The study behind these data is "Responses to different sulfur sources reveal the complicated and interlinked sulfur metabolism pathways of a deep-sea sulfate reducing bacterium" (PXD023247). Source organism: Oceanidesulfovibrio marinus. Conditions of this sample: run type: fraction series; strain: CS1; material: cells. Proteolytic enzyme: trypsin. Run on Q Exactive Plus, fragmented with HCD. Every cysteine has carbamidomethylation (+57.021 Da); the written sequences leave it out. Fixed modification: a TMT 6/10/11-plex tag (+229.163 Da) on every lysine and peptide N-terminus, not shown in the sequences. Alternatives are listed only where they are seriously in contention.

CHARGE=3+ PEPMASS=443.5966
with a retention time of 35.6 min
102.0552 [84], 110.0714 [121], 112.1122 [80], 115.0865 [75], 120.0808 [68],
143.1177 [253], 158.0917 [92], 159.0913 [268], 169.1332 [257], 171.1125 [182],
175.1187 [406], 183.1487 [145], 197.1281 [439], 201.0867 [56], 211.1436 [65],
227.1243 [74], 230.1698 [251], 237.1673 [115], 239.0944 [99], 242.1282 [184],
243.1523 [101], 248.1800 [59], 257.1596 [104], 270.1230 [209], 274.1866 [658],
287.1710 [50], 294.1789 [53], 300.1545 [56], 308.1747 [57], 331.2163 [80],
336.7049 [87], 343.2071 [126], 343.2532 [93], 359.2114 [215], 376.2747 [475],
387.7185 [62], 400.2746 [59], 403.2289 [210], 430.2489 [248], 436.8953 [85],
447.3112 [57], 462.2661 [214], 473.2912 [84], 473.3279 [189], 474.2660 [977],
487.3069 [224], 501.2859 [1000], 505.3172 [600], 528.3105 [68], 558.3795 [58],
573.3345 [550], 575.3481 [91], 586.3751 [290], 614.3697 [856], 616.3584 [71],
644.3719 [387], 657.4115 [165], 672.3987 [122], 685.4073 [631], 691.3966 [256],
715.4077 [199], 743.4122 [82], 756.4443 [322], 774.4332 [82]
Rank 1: EAALAAVAEVR, probability 0.99
Mods: only the fixed ones
Molecular formula: C55[13C]4H102N15[15N]O18
Precursor mass error: +1.3 ppm
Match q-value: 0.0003
Protein match: Ribose-5-phosphate isomerase A (rpiA, A0ABX6NJ92)
Protein positions: 11-21
Species: Oceanidesulfovibrio marinus
Measured neutral mass: 1327.768 Da
Order not shown by the fragments: none
Identified fragments: 102.0552: imm. E, 143.1177: internal-AV-CO, 158.0917: y1-NH3, 171.1125: internal-AV, 175.1187: y1, 201.0867: internal-AE, 230.1698: intact tag, 257.1596: y2-NH3, 274.1866: y2, 287.1710: y5++, 300.1545: internal-VAE, 331.2163: a1, 359.2114: b1, 403.2289: y3, 430.2489: b2, 473.2912: a3, 474.2660: y4, 501.2859: b3, 573.3345: y5, 586.3751: a4, 614.3697: b4, 644.3719: y6, 657.4115: a5, 685.4073: b5, 715.4077: y7, 756.4443: b6